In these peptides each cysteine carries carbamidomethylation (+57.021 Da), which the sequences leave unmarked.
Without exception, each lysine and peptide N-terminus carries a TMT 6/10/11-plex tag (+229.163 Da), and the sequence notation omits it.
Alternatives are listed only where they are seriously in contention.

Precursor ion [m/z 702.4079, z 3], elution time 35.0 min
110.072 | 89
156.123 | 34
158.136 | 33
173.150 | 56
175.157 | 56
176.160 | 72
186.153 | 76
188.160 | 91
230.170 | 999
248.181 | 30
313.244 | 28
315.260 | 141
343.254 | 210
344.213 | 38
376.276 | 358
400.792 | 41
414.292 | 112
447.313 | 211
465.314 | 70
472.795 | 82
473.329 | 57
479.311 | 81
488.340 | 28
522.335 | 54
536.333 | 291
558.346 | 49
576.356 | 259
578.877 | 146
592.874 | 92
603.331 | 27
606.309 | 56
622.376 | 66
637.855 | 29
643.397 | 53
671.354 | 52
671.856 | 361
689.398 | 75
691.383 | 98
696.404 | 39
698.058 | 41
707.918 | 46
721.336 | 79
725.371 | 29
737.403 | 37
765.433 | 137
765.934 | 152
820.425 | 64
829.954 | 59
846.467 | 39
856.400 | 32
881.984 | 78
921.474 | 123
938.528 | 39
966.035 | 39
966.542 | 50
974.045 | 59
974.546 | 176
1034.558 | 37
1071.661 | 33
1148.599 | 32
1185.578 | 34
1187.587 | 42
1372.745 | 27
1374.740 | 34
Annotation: y1 +K 376.276, y2 +A 447.313, y3 +E 576.356, y4 +D 691.383, y5 +E 820.425, y6 +T 921.474, y7 +I 1034.558, y8 +N 1148.599, y11^2 +GKE 846.467, y12^2 +A 881.984, b1 +L 343.254, b2 +A 414.292, b5^2 +GKE 479.311, b6 +N 1071.661, b6^2 536.333, b7^2 +I 592.874, b8^2 +T 643.397, b9^2 +E 707.918, b10^2 +D 765.433, b11^2 +E 829.954, y3-H2O 558.346, a1 315.260, precursor-H2O^3 696.404, whole tag 230.170, b10^2 13C 765.934
First choice: LAGKENITEDEAK
ID confidence: 99%
PTMs: only the fixed ones | Theoretical neutral mass: 2104.1984 Da | Bonds covered: 10 of 12 | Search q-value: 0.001 | Protein: BRO1 domain-containing protein BROX (Brox, Q8K2Q7) | Protein positions: 129-141 | Species: Mus musculus | Order not fixed by the main ion series: G3-E5

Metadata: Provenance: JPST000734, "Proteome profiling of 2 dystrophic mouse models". The sample is from Mus musculus. Experimental condition: strain: C57BL/6 background; material: tibialis anterior muscle; health: mixed: healthy and Duchenne muscular dystrophy models; time: 16 weeks of age; multiplexed genotypes: wild type, mdx, mdx52 (3 mice each); fraction: IEF fraction 49. Digest: trypsin. Spectra from Q Exactive, fragmentation method HCD.